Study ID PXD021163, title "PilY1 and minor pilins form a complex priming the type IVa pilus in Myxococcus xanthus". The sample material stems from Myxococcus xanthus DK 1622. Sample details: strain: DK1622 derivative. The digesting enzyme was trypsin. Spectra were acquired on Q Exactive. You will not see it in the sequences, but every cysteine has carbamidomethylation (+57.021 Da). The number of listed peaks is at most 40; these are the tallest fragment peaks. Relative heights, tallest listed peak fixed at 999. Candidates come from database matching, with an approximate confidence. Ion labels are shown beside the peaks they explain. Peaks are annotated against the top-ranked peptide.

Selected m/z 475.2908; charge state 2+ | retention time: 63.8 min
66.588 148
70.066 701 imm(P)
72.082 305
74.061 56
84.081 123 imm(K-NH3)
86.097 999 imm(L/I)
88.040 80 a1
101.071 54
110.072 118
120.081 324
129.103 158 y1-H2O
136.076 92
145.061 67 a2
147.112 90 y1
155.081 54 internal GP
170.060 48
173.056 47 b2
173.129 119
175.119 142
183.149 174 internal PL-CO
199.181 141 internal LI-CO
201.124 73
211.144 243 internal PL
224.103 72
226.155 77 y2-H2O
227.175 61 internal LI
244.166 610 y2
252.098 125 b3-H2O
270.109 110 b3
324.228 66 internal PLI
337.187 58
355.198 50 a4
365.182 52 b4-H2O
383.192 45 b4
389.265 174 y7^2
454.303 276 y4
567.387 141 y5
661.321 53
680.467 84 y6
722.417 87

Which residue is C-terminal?
K = lysine.

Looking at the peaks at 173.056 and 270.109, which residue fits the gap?
Peak-to-peak difference 97.053; matches proline (P), residue mass 97.053.

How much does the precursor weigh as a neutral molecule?
Neutral mass = 2 × (m/z − 1.00728) = 948.567 Da.

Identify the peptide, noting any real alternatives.
DGPLIPLPK (prob. 99%)